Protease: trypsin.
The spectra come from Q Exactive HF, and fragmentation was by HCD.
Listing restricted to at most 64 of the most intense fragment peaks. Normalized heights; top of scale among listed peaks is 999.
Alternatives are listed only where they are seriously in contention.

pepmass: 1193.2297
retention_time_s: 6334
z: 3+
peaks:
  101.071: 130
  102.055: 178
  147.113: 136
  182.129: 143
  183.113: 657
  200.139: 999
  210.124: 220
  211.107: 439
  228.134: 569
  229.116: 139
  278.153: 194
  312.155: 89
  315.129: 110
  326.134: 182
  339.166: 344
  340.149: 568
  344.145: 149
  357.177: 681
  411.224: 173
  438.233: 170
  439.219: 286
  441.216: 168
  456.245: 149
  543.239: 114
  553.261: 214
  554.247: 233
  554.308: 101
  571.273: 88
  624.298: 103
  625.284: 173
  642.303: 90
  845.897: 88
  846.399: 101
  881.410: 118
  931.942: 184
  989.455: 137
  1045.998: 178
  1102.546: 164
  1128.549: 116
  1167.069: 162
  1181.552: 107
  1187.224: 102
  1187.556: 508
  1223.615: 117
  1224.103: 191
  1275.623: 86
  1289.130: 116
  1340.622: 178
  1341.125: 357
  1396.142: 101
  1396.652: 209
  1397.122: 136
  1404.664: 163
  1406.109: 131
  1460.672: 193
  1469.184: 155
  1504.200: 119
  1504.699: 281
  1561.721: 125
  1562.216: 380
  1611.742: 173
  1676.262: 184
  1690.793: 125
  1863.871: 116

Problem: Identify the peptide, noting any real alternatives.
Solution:
  QVEVDAQQCMLEILDTAGTEQFTAMRDLYMK (confidence 99%)

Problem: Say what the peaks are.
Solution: 101.071 -> a1, 102.055 -> imm(E), 147.113 -> y1, 200.139 -> a2, 210.124 -> b2-H2O, 211.107 -> b2-NH3, 228.134 -> b2, 229.116 -> internal VE, 278.153 -> y2, 315.129 -> internal DAQ, 326.134 -> internal EVD-H2O, 339.166 -> b3-H2O, 340.149 -> b3-NH3, 344.145 -> internal EVD, 357.177 -> b3, 438.233 -> b4-H2O, 439.219 -> b4-NH3, 441.216 -> y3, 456.245 -> b4, 553.261 -> b5-H2O, 554.247 -> b5-NH3, 571.273 -> b5, 624.298 -> b6-H2O, 625.284 -> b6-NH3, 642.303 -> b6, 845.897 -> y14(2+), 846.399 -> y14(2+) 13C, 881.410 -> y15(2+), 931.942 -> y16(2+), 989.455 -> y17(2+), 1045.998 -> y18(2+), 1102.546 -> y19(2+), 1128.549 -> y9, 1167.069 -> y20(2+), 1187.224 -> precursor-H2O(3+), 1187.556 -> precursor-NH3(3+), 1275.623 -> y10, 1289.130 -> y22(2+), 1340.622 -> y23(2+), 1341.125 -> y23(2+) 13C, 1396.142 -> y24-NH3(2+), 1396.652 -> y24-NH3(2+) 13C, 1404.664 -> y24(2+), 1504.200 -> y26(2+), 1504.699 -> y26(2+) 13C, 1561.721 -> y27(2+), 1562.216 -> y27(2+) 13C, 1690.793 -> y14

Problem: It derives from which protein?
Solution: Ras-related protein Rap-1b (Rap1b, Q99JI6), residues 43 to 73.

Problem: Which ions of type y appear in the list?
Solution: y1, y2, y3, y9, y10, y14, y15, y16, y17, y18, y19, y20, y22, y23, y24, y26 and y27.